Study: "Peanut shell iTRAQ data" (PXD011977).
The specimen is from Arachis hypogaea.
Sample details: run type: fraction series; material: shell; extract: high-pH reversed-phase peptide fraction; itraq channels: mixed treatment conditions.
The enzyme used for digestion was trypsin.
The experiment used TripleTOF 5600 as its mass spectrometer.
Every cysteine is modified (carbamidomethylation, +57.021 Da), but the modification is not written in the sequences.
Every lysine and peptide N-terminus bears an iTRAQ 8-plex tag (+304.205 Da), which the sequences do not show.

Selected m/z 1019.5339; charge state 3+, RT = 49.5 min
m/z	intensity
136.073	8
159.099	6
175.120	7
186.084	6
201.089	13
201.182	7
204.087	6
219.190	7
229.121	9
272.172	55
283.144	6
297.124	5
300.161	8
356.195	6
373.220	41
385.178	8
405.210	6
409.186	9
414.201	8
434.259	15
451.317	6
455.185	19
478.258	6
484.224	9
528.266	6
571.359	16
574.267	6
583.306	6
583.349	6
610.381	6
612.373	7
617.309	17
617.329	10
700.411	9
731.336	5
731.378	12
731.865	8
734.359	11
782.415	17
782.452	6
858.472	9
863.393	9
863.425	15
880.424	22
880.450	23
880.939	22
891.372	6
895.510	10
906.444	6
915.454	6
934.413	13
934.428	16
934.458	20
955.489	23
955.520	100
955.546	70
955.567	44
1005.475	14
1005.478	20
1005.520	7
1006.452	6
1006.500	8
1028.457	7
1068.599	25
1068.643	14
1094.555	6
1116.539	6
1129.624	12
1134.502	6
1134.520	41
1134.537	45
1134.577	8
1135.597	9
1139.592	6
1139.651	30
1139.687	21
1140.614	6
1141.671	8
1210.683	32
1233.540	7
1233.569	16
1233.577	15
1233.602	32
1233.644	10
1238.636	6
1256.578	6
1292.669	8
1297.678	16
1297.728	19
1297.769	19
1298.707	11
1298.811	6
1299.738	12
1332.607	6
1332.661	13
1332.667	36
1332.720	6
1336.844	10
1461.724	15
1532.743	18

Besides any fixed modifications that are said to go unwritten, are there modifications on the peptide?
None to report.

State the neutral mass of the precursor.
Multiplying (m/z − 1.00728) by 3 gives a neutral mass of 3055.580 Da.

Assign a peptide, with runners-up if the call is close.
EGNEEAAEVVEANLSAALPSAEVVPTR 0.99

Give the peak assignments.
- 955.520: y9
- 1134.520: b8
- 373.220: y3
- 1210.683: y12
- 1233.602: b9
- 1139.651: y11
- 1068.599: y10
- 1005.478: b7
- 1297.728: y13
- 1532.743: b12
- 934.428: b6
- 571.359: y5
- 1461.724: b11
- 434.259: b1
- 1332.661: b10
- 734.359: b4
- 863.393: b5
- 858.472: y8
- 700.411: y6
- 414.201: internal VEAN
- 175.120: y1
- 583.306: internal PSAEVV
- 906.444: a6
- 356.195: y3-NH3
- 478.258: y9²⁺

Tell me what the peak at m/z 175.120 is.
The peak at m/z 175.120 is assigned to y1, which represents the last residue (R), charge 1+.

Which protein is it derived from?
Uncharacterized protein (Ahy_A03g013449, A0A445DVE9), residues 57 to 83 (shared; other genes: 1).